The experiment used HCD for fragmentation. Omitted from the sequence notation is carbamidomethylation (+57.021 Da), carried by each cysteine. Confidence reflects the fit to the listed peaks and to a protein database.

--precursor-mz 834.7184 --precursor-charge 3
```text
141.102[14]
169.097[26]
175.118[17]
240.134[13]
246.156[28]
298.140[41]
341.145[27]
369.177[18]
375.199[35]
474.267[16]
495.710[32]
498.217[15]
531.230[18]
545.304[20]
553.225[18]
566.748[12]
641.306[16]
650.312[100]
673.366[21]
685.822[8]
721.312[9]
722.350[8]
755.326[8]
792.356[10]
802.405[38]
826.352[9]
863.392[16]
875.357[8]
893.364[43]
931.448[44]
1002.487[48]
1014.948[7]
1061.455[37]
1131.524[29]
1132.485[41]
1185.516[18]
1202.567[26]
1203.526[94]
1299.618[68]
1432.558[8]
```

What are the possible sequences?
GPGEPEGPGDPAAAPAEAEEQAVEAR [very strong, 99%]

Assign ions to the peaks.
175.12 (y1 +R); 246.16 (y2 +A); 375.20 (y3 +E); 474.27 (y4 +V); 545.30 (y5 +A); 673.37 (y6 +Q); 802.41 (y7 +E); 931.45 (y8 +E); 1002.49 (y9 +A); 1131.52 (y10 +E); 1202.57 (y11 +A); 1299.62 (y12 +P); 650.31 (y12(2+)); 341.15 (b4); 721.31 (b8); 893.36 (b10 +GD); 1061.46 (b12 +PA); 1132.49 (b13 +A); 1203.53 (b14 +A); 641.31 (y12-H2O(2+)); 875.36 (b10-H2O); 1185.52 (b14-H2O); 141.10 (int. PA-CO); 169.10 (int. PA); 240.13 (int. PAA); 298.14 (int. PAE); 369.18 (int. APAE); 498.22 (int. PAEAE); 553.23 (int. PEGPGD)

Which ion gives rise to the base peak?
The ion observed at m/z 650.312 is y12(2+). It represents the last 12 residues (PAEAEEQAVEAR), charge 2+.

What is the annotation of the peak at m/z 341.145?
Peak m/z 341.145 -> b4: the first 4 residues (GPGE), charge 1+.

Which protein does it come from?
Matrix-remodeling-associated protein 7 (MXRA7, P84157), residues 88 to 113.